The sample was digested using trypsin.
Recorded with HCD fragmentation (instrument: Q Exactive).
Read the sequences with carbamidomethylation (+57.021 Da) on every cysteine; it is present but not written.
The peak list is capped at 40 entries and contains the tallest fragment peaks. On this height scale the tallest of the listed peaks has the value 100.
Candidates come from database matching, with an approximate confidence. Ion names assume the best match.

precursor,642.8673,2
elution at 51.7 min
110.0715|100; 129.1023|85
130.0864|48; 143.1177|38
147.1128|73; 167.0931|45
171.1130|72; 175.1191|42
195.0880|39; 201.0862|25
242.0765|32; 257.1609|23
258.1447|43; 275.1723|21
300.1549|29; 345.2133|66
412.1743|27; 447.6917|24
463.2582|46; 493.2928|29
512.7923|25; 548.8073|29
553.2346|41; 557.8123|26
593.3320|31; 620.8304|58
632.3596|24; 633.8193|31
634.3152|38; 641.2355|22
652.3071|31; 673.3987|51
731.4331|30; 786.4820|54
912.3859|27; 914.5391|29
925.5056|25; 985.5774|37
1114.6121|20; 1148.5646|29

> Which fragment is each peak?
y1	175.1191
y5	673.3987
y6	786.4820
y7	914.5391
y8	985.5774
y8^2	493.2928
y9	1114.6121
y9^2	557.8123
y10^2	593.3320
b2	171.1130
b3	300.1549
y9-H2O^2	548.8073
a2	143.1177

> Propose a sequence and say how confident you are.
- VAEAQIEQLKR, probability 99%

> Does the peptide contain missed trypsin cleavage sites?
The missed-cleavage count is 1, with no cut after K10.

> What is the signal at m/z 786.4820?
At m/z 786.4820 the ion is y6, which denotes the last 6 residues (IEQLKR), charge 1+.

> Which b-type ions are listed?
b2 and b3.

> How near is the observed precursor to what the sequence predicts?
The calculated m/z is 642.8672, so the error is +0.2 ppm.